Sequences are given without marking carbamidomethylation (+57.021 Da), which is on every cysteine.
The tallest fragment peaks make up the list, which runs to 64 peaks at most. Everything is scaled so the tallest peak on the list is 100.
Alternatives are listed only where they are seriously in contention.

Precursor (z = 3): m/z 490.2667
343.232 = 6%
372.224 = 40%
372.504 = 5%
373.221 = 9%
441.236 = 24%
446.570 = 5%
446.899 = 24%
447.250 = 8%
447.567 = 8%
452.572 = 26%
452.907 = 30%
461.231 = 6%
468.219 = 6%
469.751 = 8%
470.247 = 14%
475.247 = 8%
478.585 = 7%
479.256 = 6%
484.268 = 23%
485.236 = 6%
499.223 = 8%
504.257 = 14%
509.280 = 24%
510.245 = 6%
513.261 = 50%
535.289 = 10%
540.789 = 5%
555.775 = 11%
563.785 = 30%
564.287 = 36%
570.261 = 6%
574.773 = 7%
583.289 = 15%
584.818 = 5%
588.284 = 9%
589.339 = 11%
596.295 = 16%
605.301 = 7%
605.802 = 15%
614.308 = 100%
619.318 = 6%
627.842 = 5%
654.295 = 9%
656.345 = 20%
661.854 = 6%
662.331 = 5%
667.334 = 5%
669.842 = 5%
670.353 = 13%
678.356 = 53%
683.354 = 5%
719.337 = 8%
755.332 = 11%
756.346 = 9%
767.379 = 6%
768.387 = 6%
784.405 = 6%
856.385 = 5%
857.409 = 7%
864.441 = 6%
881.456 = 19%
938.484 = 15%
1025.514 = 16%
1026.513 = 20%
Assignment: IKTTSGPQFHPQK
Reliability: firm
Lower-ranked matches: none found
Modified residues: none; Monoisotopic mass: 1467.7834 Da; Precursor mass error: -3.5 ppm; Backbone bonds with an ion: 11 of 12; Neutral mass: 1467.778 Da; Residues the ladder does not order: P11-Q12
Annotation:
372.22,y3 +PQK
509.28,y4 +H
656.35,y5 +F
784.41,y6 +Q
881.46,y7 +P
441.24,y7++
938.48,y8 +G
469.75,y8++
1025.51,y9 +S
513.26,y9++
563.79,y10++ +T
614.31,y11++ +T
678.36,y12++ +K
452.57,y12+++
343.23,b3 +IKT
661.85,b12++
767.38,y6-NH3
864.44,y7-NH3
461.23,y8-NH3++
504.26,y9-H2O++
605.30,y11-H2O++
605.80,y11-NH3++
669.84,y12-NH3++
484.27,precursor-H2O+++
510.25,int(PQFH)
452.91,y12+++ M+1
564.29,y10++ M+1
1026.51,y9 M+1

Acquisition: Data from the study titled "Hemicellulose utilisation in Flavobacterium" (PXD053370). Biological source: Flavobacterium sp. F52. The sample: strain: DSM2064 (UW101); material: whole cells; medium: minimal A medium with xyloglucan. The sample was digested using trypsin. The measurements were made on Orbitrap Fusion.